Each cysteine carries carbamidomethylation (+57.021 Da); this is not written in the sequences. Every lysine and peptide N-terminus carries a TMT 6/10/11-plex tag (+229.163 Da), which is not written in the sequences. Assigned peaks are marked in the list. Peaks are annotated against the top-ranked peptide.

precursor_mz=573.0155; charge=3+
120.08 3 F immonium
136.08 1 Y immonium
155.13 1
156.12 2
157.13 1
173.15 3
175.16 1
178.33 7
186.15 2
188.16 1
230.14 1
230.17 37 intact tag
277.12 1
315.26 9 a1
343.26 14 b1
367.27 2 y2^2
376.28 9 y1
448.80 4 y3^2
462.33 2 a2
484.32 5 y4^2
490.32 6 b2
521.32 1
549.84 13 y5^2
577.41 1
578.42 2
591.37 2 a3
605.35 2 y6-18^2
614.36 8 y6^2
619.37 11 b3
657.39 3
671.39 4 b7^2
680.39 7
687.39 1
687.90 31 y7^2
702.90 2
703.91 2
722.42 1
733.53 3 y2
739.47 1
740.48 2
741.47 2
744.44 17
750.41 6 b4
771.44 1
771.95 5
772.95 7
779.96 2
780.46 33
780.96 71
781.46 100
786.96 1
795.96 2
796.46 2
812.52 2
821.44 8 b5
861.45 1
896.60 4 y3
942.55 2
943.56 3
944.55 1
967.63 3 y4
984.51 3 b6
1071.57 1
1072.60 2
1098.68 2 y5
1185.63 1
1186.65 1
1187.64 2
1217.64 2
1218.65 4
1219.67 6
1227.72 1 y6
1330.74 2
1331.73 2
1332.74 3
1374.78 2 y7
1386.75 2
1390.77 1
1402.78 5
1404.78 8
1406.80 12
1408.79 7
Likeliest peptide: LFEMAYKK, 99%
PTMs: only the fixed ones | Precursor error: -0.4 ppm | Backbone bonds with an ion: 7 of 7 | Protein's organism: Homo sapiens | Precursor neutral mass: 1716.025 Da

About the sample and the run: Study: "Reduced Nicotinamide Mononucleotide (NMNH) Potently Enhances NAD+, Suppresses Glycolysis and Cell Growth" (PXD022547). The sample was prepared from Homo sapiens. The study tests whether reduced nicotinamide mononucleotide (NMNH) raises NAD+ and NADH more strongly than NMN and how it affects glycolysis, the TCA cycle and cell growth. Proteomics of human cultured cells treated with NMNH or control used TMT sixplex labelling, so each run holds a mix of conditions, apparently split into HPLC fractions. The sample: material: cultured cells. The enzyme used for digestion was trypsin. The spectra come from Orbitrap Fusion Lumos, and fragmentation was by HCD.